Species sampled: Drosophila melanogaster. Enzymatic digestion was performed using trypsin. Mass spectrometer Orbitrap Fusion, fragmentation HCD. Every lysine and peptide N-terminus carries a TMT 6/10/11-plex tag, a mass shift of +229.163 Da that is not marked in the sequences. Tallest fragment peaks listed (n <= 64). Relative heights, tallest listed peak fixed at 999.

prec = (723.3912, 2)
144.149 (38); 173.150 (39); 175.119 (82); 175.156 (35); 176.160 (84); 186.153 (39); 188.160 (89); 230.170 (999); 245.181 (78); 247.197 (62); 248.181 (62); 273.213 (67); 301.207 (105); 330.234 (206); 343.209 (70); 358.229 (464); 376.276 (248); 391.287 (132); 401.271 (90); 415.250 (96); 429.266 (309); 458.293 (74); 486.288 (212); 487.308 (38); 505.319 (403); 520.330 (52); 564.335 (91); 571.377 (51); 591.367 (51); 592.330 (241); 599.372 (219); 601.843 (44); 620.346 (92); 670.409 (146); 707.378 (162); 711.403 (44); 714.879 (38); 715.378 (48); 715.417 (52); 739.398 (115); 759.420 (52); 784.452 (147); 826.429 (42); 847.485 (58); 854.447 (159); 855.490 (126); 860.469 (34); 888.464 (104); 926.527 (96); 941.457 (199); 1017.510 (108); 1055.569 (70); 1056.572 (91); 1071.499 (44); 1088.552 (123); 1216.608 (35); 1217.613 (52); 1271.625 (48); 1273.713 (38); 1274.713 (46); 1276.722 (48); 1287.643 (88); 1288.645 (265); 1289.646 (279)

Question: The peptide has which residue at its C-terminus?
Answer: K = lysine.

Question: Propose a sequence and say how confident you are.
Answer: QAYFSDEK (99%)

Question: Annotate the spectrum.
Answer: [(376.276, "y1"), (505.319, "y2"), (620.346, "y3"), (707.378, "y4"), (854.447, "y5"), (1017.510, "y6"), (1088.552, "y7"), (358.229, "b1"), (429.266, "b2"), (592.330, "b3"), (739.398, "b4"), (826.429, "b5"), (941.457, "b6"), (487.308, "y2-H2O"), (330.234, "a1"), (401.271, "a2"), (564.335, "a3"), (711.403, "a4"), (714.879, "precursor-NH3^2+"), (230.170, "intact tag"), (715.378, "precursor-NH3^2+ isotope")]